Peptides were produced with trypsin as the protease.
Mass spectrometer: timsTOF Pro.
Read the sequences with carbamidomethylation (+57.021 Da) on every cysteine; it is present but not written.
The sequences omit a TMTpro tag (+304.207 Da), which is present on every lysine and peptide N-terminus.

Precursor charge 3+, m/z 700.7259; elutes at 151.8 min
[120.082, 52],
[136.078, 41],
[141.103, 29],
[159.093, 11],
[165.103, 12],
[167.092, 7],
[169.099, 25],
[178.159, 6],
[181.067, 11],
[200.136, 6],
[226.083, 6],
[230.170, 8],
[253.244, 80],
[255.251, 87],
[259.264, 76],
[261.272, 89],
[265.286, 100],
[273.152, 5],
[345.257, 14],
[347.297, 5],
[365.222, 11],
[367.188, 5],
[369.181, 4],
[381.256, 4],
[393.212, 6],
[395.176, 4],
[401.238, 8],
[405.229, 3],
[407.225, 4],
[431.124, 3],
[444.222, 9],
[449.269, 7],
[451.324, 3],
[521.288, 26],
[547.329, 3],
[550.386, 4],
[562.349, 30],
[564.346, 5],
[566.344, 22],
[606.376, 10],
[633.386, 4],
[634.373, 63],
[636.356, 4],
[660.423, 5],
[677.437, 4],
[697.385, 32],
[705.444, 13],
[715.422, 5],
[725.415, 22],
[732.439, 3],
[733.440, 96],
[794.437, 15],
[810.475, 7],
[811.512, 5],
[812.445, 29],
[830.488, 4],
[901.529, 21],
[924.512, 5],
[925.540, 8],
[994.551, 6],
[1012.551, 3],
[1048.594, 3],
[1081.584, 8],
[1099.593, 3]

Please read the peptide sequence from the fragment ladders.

The precursor m/z of 700.7259 at charge 3+ translates to a neutral mass of 2099.156 Da.

Reading the y ions from the C-terminus, with water plus a proton (19.018) as the start:
y2 566.344: +547.326 = tentatively D + K(+304.21), order unknown
y3 697.385: +131.041 = M
y4 810.475: +113.090 = L/I
y5 924.512: +114.037 = N
Remaining mass between the last y ion and MH+: 1175.65 = a stretch that the mass alone does not identify

Take a proton (1.007) as the start and read the b series from the N-terminus:
b2 521.288: +520.281 = tentatively D + T, or E + S, after taking off the terminal +304.21, order unknown
b3 634.373: +113.085 = L/I
b4 733.440: +99.067 = V
b5 830.488: +97.048 = P
b6 901.529: +71.041 = A
b7 1048.594: +147.065 = F

Between the cleavages of b 1048.594 and y 924.512, by the precursor mass: 128.06 = Q

Combined: [gap 520.281]LVPAFQNLM[gap 547.326]. These steps give only the mass of each gap. L stands for leucine or isoleucine, which have the same mass.

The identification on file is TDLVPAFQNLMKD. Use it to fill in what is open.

The gap of 520.281 is (+304.21)-TD, calculated 520.282.
The gap of 547.326 is K(+304.21)D, calculated 547.329.
Peptide mass: 2099.158 Da (calculated).

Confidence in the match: 99%
Identified fragments: 120.082 = immonium F | 444.222 = internal PAFQ | 521.288 = b2 | 566.344 = y2 | 606.376 = a3 | 634.373 = b3 | 677.437 = internal LMK | 697.385 = y3 | 705.444 = a4 | 715.422 = b4-18 | 733.440 = b4 | 810.475 = y4 | 830.488 = b5 | 901.529 = b6 | 924.512 = y5 | 1048.594 = b7